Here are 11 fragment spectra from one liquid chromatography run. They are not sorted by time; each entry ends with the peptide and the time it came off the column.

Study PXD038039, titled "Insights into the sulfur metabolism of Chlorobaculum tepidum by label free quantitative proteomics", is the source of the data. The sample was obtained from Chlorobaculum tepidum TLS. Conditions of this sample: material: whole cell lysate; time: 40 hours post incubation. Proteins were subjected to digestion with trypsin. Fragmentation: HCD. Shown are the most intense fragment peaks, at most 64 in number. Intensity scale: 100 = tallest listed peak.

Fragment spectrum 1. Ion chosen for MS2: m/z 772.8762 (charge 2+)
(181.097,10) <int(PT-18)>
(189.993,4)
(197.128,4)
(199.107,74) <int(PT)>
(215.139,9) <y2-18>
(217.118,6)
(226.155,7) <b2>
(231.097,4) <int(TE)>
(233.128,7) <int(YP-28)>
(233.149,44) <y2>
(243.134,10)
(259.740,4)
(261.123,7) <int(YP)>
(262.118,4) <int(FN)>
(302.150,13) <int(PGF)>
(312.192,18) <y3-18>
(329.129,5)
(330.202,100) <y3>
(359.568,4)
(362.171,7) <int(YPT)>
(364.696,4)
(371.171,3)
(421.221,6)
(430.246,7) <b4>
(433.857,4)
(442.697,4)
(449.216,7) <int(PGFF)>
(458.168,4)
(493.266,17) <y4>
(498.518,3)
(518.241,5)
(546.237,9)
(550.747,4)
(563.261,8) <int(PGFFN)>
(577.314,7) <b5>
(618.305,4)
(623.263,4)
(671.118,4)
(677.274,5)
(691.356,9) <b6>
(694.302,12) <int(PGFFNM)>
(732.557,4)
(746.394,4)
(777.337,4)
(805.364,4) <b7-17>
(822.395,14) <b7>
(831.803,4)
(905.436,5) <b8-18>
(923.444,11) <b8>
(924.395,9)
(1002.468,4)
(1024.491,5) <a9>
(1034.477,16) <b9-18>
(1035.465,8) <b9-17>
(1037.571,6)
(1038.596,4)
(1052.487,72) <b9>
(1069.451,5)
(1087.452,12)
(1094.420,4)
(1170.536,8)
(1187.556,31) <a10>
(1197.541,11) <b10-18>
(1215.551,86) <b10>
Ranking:
#1 KPGFFNMTEYPTL (prob. 0.99)
RT: 157.2 min

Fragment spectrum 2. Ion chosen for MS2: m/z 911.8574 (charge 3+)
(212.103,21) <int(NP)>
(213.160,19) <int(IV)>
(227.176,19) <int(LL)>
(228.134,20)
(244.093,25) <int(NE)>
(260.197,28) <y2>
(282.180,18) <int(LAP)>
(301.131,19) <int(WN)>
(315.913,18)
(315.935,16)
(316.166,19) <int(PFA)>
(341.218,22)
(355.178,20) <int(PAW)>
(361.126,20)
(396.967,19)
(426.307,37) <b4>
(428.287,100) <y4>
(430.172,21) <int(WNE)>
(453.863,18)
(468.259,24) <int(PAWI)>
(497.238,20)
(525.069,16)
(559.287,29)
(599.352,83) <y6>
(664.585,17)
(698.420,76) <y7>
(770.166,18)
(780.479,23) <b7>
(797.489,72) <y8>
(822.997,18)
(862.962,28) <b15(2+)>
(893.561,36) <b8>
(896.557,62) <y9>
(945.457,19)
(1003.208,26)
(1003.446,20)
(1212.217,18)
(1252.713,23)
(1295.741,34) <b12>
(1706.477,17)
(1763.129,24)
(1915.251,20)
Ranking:
#1 KLLAPAWISPFAWNEIVVVGNPALK (prob. 0.99)
RT: 188.9 min

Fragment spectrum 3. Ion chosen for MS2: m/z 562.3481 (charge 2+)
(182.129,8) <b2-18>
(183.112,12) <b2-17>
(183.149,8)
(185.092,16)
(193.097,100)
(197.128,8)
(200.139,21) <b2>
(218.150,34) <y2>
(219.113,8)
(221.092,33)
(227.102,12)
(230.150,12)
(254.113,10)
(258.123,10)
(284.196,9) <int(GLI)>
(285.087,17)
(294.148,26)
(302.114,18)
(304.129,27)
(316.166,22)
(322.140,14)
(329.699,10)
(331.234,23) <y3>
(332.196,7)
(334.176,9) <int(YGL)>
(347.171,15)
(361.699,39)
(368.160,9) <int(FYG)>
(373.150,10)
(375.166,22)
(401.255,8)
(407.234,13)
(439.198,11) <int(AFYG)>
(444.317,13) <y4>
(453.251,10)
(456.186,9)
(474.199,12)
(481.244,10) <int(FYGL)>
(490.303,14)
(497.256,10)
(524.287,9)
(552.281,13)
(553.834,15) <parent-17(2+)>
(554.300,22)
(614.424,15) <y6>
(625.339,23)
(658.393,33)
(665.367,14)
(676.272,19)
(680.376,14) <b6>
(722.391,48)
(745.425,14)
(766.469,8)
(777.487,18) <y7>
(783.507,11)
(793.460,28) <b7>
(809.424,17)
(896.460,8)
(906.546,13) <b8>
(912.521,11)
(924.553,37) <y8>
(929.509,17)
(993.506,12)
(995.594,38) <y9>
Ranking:
#1 KAFYGLILAK (prob. 0.99)
RT: 125.9 min

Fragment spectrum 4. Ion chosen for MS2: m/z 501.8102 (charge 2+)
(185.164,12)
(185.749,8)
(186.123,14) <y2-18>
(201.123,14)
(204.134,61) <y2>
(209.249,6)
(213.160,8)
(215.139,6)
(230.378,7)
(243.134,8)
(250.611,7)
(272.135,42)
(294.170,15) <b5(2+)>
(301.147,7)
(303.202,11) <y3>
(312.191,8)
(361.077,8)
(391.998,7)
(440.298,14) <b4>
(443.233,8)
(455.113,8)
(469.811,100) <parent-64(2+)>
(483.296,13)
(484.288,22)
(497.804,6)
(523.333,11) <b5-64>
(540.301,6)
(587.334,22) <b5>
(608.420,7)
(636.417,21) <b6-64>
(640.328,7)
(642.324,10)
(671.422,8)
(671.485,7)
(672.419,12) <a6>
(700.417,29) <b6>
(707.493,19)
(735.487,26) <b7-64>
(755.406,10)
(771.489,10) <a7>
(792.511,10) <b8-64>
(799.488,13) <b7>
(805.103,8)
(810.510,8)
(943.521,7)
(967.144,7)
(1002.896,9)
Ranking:
#1 RGLLM(ox)LVGK (prob. 0.99)
RT: 120.2 min

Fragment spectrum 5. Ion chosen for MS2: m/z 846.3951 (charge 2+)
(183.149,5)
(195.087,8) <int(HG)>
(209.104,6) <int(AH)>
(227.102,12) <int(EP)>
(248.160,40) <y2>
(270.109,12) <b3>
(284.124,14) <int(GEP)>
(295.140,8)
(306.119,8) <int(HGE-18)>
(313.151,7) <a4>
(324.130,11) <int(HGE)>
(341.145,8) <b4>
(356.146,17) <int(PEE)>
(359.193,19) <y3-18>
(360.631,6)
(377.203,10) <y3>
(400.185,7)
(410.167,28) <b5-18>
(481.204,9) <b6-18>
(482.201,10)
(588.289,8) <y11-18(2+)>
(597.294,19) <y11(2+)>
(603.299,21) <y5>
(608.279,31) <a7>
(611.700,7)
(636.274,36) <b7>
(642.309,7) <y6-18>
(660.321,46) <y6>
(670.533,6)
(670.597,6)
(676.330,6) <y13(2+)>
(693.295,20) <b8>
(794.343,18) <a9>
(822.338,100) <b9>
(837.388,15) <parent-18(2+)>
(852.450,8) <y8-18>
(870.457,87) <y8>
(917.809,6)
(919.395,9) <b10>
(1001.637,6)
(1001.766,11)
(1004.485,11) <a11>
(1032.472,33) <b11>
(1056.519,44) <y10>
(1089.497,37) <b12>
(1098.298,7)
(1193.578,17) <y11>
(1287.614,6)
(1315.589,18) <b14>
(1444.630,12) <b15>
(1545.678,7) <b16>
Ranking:
#1 (pyro)-QGTASAHGEPLGPEETK (prob. 0.99)
RT: 58.7 min

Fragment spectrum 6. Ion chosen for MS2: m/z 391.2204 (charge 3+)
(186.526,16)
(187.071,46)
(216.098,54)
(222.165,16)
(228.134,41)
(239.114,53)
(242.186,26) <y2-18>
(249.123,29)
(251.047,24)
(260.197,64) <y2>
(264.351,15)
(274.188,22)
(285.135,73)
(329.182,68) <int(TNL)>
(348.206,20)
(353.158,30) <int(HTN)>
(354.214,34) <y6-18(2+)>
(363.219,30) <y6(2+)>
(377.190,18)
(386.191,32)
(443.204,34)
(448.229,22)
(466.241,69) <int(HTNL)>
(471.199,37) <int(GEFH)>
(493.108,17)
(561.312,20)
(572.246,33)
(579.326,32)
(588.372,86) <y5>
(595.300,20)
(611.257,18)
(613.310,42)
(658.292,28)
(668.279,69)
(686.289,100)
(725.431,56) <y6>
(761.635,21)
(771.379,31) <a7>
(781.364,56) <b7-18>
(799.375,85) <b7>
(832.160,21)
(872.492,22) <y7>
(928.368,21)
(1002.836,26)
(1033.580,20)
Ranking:
#1 LGEFHTNLLK (prob. 0.99)
RT: 106.1 min

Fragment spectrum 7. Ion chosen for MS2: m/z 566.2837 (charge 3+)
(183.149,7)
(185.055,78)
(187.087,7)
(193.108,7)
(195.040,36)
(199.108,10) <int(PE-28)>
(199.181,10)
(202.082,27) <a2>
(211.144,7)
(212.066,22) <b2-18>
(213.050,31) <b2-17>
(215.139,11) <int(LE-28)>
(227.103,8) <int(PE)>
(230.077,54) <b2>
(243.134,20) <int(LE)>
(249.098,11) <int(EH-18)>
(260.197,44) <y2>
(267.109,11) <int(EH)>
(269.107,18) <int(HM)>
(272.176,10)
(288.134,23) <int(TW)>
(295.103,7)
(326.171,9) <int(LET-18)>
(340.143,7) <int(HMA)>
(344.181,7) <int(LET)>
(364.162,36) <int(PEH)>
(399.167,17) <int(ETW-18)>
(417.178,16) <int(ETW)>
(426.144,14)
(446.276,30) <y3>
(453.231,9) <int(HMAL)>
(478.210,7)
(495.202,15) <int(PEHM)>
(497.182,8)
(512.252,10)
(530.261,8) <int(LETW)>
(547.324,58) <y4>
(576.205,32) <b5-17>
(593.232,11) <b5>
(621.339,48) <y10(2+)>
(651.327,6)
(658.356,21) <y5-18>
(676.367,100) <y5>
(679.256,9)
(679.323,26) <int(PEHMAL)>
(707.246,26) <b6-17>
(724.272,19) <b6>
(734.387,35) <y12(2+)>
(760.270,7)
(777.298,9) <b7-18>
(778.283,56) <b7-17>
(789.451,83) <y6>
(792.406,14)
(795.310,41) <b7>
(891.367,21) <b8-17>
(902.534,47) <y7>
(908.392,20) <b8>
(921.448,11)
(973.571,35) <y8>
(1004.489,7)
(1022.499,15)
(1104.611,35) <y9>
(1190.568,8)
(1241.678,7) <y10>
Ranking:
#1 DNPEHMALLETWLK (prob. 0.99)
RT: 156.7 min

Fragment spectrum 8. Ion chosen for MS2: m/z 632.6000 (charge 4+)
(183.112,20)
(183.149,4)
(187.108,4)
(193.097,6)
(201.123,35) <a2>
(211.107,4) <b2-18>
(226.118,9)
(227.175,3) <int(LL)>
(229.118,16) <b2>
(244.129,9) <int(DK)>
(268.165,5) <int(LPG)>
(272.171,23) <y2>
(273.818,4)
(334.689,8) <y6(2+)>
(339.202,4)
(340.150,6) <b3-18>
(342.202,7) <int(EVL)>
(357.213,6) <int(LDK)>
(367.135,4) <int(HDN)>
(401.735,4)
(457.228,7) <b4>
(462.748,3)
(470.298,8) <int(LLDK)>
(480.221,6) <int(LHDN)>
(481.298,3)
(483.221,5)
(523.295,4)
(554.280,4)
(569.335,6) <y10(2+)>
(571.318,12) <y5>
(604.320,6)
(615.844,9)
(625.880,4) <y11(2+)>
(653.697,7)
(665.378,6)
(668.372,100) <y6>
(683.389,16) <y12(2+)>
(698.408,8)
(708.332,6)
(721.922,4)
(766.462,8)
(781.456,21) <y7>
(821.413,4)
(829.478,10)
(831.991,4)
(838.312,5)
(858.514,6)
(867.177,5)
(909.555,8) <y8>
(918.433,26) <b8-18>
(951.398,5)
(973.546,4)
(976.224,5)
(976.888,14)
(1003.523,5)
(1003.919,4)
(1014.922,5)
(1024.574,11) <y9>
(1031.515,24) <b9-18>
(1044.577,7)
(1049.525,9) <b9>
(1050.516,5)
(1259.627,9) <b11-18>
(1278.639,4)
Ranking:
#1 EVEVLHDNLLDLLDKLPGLEPR (prob. 0.99)
RT: 185.5 min

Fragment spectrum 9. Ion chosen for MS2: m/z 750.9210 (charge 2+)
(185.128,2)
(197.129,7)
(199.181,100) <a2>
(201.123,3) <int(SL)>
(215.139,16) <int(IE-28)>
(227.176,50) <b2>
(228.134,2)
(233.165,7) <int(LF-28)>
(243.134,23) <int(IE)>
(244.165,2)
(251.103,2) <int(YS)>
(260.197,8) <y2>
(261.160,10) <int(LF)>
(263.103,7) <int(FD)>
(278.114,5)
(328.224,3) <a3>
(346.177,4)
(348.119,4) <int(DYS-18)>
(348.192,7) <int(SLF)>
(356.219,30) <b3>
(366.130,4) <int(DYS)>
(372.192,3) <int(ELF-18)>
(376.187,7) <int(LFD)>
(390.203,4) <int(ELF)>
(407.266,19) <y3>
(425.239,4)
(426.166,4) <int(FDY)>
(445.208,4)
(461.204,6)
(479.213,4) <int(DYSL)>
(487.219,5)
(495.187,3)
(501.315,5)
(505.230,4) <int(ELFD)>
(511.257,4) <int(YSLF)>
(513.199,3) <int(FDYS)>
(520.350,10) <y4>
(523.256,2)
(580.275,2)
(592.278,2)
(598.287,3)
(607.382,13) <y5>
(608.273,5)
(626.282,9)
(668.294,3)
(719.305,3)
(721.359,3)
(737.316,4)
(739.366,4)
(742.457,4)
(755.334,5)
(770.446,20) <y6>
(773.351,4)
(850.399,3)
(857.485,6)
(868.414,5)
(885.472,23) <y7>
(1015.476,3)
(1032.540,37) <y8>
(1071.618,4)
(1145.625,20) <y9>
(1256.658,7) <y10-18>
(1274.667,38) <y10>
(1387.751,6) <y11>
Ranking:
#1 IIELFDYSLFIK (prob. 0.99)
Further peaks fit a co-eluting peptide: ALTYLNLYNITIDQIVINR, charge 3, m/z 750.76; its peaks: b2 185.13, y4 501.32, y6 742.46, y7 857.49, y9 1071.62
RT: 181.5 min

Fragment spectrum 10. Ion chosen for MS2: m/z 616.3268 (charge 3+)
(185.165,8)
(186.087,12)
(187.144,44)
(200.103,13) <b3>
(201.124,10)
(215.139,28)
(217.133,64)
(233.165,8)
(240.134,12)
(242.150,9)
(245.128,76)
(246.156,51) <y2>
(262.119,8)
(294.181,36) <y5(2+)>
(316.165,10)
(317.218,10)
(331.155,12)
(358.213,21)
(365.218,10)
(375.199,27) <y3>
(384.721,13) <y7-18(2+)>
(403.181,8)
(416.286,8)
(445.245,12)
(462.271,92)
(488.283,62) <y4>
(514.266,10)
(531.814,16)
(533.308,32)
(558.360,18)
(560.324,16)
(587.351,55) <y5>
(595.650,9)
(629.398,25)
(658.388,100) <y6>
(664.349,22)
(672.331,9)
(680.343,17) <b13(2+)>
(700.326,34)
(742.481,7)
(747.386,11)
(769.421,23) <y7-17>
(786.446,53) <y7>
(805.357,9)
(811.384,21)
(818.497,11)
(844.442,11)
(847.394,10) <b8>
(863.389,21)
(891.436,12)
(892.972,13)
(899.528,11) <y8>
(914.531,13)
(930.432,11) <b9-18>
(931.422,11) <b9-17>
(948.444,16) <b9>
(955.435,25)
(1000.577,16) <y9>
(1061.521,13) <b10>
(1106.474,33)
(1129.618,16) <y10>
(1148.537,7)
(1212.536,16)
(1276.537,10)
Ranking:
#1 GAANFEKETLQAVIEAR (prob. 0.99)
Further peaks fit a co-eluting peptide: EERDAVYAGDIAAAVGLK, charge 3, m/z 616.66; its peaks: y3 317.22, y4 416.29, y6 558.36, y7 629.40, b6 700.33, y8 742.48, b7 863.39, y10 914.53, b10 1106.47
RT: 133.5 min

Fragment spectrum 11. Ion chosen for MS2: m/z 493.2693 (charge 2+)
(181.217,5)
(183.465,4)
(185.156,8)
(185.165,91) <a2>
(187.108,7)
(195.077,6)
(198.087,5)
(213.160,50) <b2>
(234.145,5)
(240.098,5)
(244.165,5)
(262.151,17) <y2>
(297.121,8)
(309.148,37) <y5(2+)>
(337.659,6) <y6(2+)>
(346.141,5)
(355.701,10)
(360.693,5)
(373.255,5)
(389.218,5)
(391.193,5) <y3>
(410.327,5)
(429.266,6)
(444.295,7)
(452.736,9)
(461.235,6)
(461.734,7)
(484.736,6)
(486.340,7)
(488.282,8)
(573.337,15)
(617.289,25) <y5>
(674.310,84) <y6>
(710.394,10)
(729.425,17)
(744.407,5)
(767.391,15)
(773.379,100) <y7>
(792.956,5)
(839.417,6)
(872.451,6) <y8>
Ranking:
#1 LVVGPEESR (prob. 0.99)
RT: 59.3 min